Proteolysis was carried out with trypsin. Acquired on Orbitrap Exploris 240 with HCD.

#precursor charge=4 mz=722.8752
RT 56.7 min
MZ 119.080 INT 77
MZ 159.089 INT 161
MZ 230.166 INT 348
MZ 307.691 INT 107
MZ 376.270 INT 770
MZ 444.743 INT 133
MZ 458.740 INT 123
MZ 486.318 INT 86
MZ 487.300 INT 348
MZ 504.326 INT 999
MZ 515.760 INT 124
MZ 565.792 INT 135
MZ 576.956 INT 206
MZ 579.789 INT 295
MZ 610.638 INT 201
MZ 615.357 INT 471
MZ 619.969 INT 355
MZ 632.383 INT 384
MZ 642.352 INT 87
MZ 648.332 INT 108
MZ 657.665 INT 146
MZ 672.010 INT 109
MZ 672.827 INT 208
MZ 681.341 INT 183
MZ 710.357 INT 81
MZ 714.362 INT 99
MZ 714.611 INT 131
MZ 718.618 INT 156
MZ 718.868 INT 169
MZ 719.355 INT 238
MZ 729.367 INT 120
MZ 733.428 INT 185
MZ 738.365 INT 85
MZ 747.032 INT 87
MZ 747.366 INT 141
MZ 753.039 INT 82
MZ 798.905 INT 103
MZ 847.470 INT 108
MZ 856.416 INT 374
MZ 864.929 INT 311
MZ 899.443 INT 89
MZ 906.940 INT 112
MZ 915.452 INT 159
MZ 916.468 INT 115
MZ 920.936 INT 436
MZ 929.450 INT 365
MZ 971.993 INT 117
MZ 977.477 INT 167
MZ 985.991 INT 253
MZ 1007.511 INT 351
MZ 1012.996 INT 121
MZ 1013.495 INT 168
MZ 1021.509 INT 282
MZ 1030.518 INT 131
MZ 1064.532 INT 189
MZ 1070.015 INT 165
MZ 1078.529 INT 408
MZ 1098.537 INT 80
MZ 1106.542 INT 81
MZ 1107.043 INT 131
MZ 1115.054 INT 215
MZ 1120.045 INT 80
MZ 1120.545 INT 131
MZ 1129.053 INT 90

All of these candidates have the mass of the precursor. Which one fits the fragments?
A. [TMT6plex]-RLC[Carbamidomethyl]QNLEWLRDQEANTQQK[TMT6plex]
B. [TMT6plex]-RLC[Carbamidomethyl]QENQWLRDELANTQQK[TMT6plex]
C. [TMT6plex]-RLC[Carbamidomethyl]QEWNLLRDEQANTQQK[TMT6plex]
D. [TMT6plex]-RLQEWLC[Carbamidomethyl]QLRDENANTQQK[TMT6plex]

Choice B, [TMT6plex]-RLC[Carbamidomethyl]QENQWLRDELANTQQK[TMT6plex]. In terms of matched b and y ions, the counts are 13 for A, 23 for B, 14 for C and 13 for D.

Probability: 99%
Fragment assignments: 159.089: imm. W; 230.166: intact tag; 376.270: y1; 458.740: b5²⁺; 486.318: y2-H2O; 487.300: y2-NH3; 504.326: y2; 515.760: b6²⁺; 576.956: b11³⁺; 579.789: b7²⁺; 615.357: y3-NH3; 619.969: b12³⁺; 632.383: y3; 642.352: b3-NH3; 657.665: b13³⁺; 672.827: b8²⁺; 681.341: b14³⁺; 718.618: precursor-NH3⁴⁺; 718.868: precursor-NH3⁴⁺ isotope; 719.355: b15³⁺; 729.367: b9²⁺; 733.428: y4; 753.039: b16³⁺; 798.905: b10-NH3²⁺; 847.470: y5; 856.416: b11-NH3²⁺; 864.929: b11²⁺; 899.443: b5-NH3; 916.468: b5; 920.936: b12-NH3²⁺; 929.450: b12²⁺; 977.477: b13-NH3²⁺; 985.991: b13²⁺; 1012.996: b14-NH3²⁺; 1013.495: b6-NH3; 1021.509: b14²⁺; 1030.518: b6; 1070.015: b15-NH3²⁺; 1078.529: b15²⁺; 1106.542: y16-H2O²⁺; 1107.043: y16-NH3²⁺; 1120.045: b16-H2O²⁺; 1120.545: b16-NH3²⁺; 1129.053: b16²⁺